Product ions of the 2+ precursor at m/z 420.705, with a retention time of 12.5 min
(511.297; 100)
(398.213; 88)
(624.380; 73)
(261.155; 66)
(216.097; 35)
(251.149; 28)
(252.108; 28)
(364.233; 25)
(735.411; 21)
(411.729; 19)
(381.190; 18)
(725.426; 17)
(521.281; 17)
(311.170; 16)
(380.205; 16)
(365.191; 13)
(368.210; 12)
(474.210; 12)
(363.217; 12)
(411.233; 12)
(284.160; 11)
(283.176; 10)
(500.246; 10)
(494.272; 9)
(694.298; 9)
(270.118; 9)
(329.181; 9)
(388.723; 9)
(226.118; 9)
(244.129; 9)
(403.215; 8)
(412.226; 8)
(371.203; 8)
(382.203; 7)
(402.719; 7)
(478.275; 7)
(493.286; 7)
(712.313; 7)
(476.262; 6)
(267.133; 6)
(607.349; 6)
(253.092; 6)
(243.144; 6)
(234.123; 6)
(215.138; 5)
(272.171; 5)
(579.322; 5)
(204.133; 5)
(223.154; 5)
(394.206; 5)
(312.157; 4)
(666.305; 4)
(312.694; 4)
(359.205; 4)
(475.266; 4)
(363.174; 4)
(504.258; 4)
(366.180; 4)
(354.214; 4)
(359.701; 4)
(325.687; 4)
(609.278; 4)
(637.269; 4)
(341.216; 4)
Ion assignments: none
Putative peptide: not identified
Precursor neutral mass: 839.395 Da

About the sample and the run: Cell pellets washed in PBS, lysed in 5% SDS with DTT, alkylated with iodoacetamide, S-Trap digestion; nanoLC-MS/MS on Q Exactive HF-X; searched against closed MAGs in Proteome Discoverer. Sample details: organism: enrichment culture dominated by Candidatus Alkanivorans nitratireducens; material: enrichment culture cells; treatment: butane and nitrate; time: Phase 2 (nitrite reduction after nitrate depletion); setting: anaerobic bioreactor. For digestion, trypsin was used. Fragmentation by HCD.